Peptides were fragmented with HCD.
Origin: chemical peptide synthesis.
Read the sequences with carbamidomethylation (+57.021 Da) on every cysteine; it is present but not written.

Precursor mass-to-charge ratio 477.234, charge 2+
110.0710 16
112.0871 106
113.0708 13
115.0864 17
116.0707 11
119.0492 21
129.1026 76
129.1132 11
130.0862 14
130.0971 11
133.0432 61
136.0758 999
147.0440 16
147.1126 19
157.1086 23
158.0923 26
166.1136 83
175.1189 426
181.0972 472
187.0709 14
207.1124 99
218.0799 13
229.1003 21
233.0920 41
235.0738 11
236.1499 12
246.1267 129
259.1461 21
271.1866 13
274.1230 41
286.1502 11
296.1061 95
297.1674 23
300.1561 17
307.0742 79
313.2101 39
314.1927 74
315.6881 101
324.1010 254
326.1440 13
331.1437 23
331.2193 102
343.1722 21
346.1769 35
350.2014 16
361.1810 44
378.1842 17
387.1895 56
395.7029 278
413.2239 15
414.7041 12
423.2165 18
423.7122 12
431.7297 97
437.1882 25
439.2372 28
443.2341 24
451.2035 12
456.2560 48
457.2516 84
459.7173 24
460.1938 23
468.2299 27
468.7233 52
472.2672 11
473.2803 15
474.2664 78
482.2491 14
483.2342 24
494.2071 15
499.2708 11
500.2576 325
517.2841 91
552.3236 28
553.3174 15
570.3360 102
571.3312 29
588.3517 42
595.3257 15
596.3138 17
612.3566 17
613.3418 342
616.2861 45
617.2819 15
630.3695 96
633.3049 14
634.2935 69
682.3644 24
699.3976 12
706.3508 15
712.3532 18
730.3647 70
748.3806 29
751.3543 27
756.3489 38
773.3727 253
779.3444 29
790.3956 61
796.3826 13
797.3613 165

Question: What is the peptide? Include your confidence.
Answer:
  YCLGERR (99%)

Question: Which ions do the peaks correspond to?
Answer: y1 175.12 | y2 331.22 | y4 517.28 | y4++ 259.15 | y5 630.37 | y5++ 315.69 | y6 790.40 | y6++ 395.70 | b2 324.10 | b3 437.19 | b4 494.21 | b6 779.34 | y1-H2O 157.11 | y1-NH3 158.09 | y2-H2O 313.21 | y2-NH3 314.19 | y3-NH3 443.23 | y4-H2O 499.27 | y4-NH3 500.26 | y5-H2O 612.36 | y5-NH3 613.34 | y6-NH3 773.37 | y6-NH3++ 387.19 | a2 296.11 | a6 751.35 | precursor-H2O++ 468.23 | precursor-NH3++ 468.72 | GE internal 187.07 | CL-CO internal 246.13 | CL internal 274.12 | ER internal 286.15 | LGE internal 300.16 | CLG internal 331.14 | GER internal 343.17 | LGER internal 456.26 | R-NH3 immonium 112.09 | R immonium 129.11 | C(cam) immonium 133.04 | Y immonium 136.08